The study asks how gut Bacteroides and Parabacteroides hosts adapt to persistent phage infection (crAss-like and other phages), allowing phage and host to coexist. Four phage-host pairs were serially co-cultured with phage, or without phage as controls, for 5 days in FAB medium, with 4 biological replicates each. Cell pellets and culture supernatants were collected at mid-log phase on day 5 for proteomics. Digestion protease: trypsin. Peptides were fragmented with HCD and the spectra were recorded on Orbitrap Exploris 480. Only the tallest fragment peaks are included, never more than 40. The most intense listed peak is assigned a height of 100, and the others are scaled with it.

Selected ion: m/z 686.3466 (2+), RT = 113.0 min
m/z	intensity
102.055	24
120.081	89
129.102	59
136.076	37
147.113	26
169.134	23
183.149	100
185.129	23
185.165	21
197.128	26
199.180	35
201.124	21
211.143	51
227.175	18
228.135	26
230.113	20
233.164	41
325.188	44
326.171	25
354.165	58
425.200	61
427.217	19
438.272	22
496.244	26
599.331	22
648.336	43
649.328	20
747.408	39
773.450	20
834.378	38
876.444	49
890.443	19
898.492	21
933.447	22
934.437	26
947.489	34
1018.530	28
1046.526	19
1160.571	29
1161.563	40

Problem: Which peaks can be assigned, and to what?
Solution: y1 at 147.113, y6 at 648.336, y7 at 747.408, y8 at 876.444, y9 at 947.489, y10 at 1018.530, b3 at 354.165, b4 at 425.200, b5 at 496.244, y1-H2O at 129.102, y2-NH3 at 201.124, a3 at 326.171, imm. E at 102.055

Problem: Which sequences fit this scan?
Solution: (-17.03)-QEIAAEVAEMVAK
How sure: almost certain

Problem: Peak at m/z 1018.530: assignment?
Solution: Peak m/z 1018.530 -> y10: the last 10 residues (AAEVAEMVAK), charge 1+.